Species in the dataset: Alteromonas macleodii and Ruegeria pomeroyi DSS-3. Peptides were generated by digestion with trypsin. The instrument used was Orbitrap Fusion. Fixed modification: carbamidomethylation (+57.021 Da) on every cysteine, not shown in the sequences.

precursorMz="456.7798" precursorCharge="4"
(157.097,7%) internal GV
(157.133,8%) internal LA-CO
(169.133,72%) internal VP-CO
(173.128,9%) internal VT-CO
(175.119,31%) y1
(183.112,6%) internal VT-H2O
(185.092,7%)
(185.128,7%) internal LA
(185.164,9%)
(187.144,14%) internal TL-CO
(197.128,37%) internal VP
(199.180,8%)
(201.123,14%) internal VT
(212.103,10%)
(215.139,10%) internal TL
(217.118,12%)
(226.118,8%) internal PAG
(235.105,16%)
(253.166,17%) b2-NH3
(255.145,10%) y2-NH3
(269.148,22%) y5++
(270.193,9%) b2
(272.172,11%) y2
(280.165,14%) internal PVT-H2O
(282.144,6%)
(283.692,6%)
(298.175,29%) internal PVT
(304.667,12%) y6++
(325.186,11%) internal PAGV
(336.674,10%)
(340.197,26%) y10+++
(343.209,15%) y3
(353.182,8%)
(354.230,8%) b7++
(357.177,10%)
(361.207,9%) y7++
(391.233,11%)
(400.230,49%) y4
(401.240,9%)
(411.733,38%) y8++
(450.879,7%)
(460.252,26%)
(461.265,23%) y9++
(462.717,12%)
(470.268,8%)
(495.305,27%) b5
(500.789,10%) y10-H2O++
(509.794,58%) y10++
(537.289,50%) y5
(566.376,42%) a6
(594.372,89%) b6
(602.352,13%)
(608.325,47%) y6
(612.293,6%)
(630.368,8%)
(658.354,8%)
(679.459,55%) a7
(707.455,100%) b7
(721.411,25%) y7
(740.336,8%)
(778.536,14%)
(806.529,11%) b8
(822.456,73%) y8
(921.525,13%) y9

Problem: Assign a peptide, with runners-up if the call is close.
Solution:
#1 LRPAGVLVPVTLAHGAPR: almost certain